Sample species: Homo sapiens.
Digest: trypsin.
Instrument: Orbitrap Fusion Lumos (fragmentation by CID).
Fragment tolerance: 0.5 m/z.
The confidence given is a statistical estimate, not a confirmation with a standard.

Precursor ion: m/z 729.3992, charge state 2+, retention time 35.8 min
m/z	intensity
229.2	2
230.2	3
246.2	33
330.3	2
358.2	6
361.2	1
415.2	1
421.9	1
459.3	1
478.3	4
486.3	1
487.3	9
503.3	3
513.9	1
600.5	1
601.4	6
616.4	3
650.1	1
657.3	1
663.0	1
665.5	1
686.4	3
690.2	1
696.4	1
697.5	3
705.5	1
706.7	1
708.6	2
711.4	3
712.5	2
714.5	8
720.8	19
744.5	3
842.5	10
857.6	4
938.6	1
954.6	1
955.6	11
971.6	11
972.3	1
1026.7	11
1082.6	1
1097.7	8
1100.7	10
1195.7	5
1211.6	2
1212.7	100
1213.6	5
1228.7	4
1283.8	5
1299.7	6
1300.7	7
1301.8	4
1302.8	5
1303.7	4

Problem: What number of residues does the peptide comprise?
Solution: Residue count: 11.

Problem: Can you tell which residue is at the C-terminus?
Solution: That is arginine (R).

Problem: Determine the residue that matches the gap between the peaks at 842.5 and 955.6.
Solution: The spacing comes out at 113.1. That corresponds to leucine or isoleucine (L/I), residue mass 113.1.

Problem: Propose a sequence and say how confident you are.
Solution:
1. [TMT6plex]-QENIQLAADAR (0.99)

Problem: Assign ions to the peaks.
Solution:
246.2  y2
361.2  y3
503.3  y5
616.4  y6
744.5  y7
857.6  y8
971.6  y9
1100.7  y10
358.2  b1
487.3  b2
601.4  b3
714.5  b4
842.5  b5
955.6  b6
1026.7  b7
1097.7  b8
1212.7  b9
1283.8  b10
697.5  b4-NH3
1195.7  b9-NH3
686.4  a4
720.8  parent-H2O++
1213.6  b9 13C

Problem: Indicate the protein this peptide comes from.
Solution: Protein Daple (CCDC88C, Q9P219), residues 296 to 306.